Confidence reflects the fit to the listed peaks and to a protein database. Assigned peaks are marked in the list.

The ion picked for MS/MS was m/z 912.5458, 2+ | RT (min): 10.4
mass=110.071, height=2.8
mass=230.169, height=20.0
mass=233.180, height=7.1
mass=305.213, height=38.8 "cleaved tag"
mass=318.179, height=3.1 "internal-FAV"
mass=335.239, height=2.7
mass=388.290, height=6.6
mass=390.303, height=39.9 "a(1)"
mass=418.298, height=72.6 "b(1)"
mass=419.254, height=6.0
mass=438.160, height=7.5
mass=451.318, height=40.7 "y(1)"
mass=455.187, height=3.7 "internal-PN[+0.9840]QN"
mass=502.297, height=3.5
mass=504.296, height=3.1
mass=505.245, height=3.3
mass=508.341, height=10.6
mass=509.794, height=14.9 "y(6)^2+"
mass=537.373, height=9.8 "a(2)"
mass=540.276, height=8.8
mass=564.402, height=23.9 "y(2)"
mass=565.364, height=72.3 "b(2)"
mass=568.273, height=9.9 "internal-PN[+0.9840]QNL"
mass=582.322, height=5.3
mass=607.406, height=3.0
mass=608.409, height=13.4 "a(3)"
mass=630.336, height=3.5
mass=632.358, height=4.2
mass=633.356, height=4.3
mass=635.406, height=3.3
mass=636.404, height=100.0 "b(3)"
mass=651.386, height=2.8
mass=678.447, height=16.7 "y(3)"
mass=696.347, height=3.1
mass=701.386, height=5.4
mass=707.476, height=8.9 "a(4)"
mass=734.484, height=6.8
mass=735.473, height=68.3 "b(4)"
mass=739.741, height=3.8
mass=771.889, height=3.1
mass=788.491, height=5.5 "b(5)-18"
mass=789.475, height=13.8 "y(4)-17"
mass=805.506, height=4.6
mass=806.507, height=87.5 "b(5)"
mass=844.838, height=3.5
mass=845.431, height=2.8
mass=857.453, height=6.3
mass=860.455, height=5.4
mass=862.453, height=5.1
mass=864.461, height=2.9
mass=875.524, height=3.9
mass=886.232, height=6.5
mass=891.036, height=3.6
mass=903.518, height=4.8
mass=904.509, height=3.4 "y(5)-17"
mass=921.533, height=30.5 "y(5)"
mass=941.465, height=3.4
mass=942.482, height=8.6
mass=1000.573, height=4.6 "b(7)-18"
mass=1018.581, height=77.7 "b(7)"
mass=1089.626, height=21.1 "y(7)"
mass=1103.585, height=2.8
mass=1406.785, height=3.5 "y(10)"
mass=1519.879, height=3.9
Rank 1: [+304.2071]-LFAVAPN[+0.9840]QNLK[+304.2071] [70%]; else [+304.2071]-LFAVAPNQ[+0.9840]NLK[+304.2071] [30%]
The fragments leave the site open.
Protein: Collagen alpha-2(VI) chain (COL6A2, P12110)

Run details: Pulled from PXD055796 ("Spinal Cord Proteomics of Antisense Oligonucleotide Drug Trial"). The analysed material came from Homo sapiens. Enzymatic digestion was performed using trypsin. Recorded with HCD fragmentation (instrument: Orbitrap Astral).